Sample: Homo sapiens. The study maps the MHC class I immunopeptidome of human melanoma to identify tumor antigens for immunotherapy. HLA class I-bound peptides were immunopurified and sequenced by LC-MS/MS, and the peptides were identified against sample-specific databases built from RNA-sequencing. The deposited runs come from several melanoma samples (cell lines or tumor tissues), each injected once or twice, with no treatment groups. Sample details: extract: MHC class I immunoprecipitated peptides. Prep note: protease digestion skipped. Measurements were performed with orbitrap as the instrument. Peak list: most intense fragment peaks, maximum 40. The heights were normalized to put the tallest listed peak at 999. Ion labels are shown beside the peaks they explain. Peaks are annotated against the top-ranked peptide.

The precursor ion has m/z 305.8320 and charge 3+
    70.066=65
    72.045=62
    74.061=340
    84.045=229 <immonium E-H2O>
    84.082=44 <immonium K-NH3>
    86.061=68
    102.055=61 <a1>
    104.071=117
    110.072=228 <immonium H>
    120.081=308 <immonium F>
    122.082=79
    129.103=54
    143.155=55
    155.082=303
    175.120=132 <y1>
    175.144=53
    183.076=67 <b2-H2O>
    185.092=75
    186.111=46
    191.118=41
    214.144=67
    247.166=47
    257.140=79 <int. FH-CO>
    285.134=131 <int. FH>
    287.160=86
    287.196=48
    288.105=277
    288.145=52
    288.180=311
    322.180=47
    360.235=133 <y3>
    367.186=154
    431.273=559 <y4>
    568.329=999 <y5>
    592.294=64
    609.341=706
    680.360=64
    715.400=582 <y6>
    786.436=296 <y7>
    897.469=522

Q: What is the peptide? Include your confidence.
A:
#1 EAFHAGKR - very high